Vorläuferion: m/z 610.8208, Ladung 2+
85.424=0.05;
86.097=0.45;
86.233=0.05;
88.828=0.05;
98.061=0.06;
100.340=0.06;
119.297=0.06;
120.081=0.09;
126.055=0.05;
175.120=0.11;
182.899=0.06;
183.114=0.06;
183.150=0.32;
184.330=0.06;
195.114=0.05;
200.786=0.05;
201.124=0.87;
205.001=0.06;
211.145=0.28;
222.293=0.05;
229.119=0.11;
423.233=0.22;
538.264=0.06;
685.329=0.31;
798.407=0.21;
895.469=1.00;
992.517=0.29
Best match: DLPPLFDFTR
Conf.: 99%
PTMs: none; Error: +2.7 ppm; Intensity explained: 86%; Residues the ladder does not order: D1-L2, P4-L5, F8-T9
Identified fragments:
895.469 → y7
201.124 → a2
86.097 → imm(L/I)
183.150 → LP-CO internal
685.329 → y5
992.517 → y8
211.145 → LP internal
423.233 → y3
798.407 → b7
175.120 → y1
229.119 → b2
120.081 → imm(F)
538.264 → y4
195.114 → PP internal

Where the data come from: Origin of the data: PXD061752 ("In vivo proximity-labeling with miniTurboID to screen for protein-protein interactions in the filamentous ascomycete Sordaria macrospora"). Species sampled: Sordaria macrospora. Proximity labeling (BioID) with a smaller miniTurboID biotin ligase was tested in the filamentous fungus Sordaria macrospora, using the STRIPAK interactor SCI1 as bait. Strains expressing SCI1-TurboID, SCI1-miniTurboID (complementing a sci1 deletion) or free TurboID (control) were grown in three biological replicates, and biotinylated proteins were enriched and identified by label-free LC-MS. Recorded for this sample: material: mycelium, biotin affinity-enriched proteins; medium: Biomalt maize medium. Protease used: trypsin. Acquisition instrument: Q Exactive HF. The software merged each recognised isotope cluster into one peak at charge 1.